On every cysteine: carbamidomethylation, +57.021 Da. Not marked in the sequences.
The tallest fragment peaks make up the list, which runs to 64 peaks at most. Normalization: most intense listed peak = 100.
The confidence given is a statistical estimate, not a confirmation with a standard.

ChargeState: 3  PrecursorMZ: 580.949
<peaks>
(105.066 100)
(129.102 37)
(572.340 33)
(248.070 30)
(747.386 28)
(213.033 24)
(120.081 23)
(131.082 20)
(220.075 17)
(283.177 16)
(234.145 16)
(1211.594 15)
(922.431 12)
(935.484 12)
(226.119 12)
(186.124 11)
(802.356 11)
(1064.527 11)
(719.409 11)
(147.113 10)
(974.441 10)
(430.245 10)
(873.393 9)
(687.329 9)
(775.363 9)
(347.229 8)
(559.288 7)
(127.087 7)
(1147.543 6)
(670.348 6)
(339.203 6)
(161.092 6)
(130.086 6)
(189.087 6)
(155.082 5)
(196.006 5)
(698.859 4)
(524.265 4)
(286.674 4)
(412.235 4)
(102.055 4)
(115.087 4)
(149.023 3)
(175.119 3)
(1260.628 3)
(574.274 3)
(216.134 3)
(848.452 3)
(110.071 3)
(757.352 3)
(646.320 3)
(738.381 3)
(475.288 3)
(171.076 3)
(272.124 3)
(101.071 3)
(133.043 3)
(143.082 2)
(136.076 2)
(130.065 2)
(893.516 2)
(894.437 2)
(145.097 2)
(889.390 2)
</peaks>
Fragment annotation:
147.113 → y1+ +K
234.145 → y2+ +S
347.229 → y3+ +I
475.288 → y4+ +Q
572.340 → y5+ +P
286.674 → y5++
719.409 → y6+ +F
848.452 → y7+ +E
935.484 → y8+ +S
1064.527 → y9+ +E
1211.594 → y10+ +F
670.348 → y11++ +K
698.859 → y12++ +G
747.386 → y13++ +P
248.070 → b2+ +SC
129.102 → y1-H2O+
130.086 → y1-NH3+
216.134 → y2-H2O+
738.381 → y13-H2O++
220.075 → a2+
283.177 → PGK internal
339.203 → PQI internal
430.245 → PGKF internal
559.288 → PGKFE internal
646.320 → PGKFES internal
101.071 → imm. Q
102.055 → imm. E
120.081 → imm. F
133.043 → imm. C(cam)
Top hit: SCPGKFESEFPQISK
How sure: almost certain, 99%
Lower-ranked matches: none
Mods: only the fixed ones; Chemical formula: C77H117N19O25S; Share of listed intensity explained: 52%; Backbone bonds with an ion: 13 of 14; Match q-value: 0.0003; Source protein: Histidine-rich glycoprotein (Hrg, Q9ESB3); Organism: Mus musculus; Neutral mass: 1739.825 Da
Likely co-fragmented peptide: TSTADYAMFR [z=2] - y1+ 175.119, b2+ 189.087, y4+ 524.265, y5+ 687.329, y6+ 802.356, y7+ 873.393, y8+ 974.441

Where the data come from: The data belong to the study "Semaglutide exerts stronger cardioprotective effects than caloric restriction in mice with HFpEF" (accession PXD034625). The biological material was derived from Mus musculus. Proteins from plasma digested with trypsin, peptides fractionated offline (Dionex Ultimate 3000), separated by Easy-nLC 1200 and measured on Orbitrap Exploris 480 or Q Exactive HF; DDA library runs, DIA for samples. Sample details: material: blood plasma. Protease for the digest: trypsin. How were the ions fragmented? By HCD.